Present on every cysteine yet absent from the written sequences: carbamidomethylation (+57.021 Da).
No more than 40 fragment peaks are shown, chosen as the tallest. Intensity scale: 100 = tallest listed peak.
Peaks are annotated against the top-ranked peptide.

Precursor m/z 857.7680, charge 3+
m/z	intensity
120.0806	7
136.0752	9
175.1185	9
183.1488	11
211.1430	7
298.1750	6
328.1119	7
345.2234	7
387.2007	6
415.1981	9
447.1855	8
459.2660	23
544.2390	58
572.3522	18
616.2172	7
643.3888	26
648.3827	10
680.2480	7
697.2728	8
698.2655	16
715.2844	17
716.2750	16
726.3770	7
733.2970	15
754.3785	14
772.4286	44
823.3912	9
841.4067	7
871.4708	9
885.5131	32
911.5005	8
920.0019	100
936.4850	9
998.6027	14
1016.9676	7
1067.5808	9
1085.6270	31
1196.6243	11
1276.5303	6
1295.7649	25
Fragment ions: 175.1185 y1 +R, 345.2234 y3 +GL, 459.2660 y4 +N, 572.3522 y5 +L, 643.3888 y6 +A, 772.4286 y7 +E, 885.5131 y8 +L, 998.6027 y9 +L, 1085.6270 y10 +S, 1295.7649 y12 +PI, 648.3827 y12²⁺, 871.4708 y16²⁺, 920.0019 y17²⁺ +P, 733.2970 b7, 1276.5303 b12, 328.1119 b3-NH3, 616.2172 b6-H2O, 715.2844 b7-H2O, 716.2750 b7-NH3, 183.1488 PI-CO internal, 211.1430 PI internal, 298.1750 PIS internal, 415.1981 PPGY internal, 447.1855 PGYE internal, 544.2390 PPGYE internal, 136.0752 imm Y
Likeliest peptide: ETNSDSVPPGYEPISLLEALNGLR
Reliability: very strong
Could also be: n/a
Modified residues: none
Calculated mass: 2570.2864 Da
Intensity explained: 81%
Cleavages seen: 12 of 23
From protein: E3 ubiquitin-protein ligase MGRN1 (MGRN1, O60291)
Position in protein: 376-399
Taxon: Homo sapiens
Precursor neutral mass: 2570.282 Da

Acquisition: Source organism: Homo sapiens. The digesting enzyme was trypsin. Ions fragmented via HCD.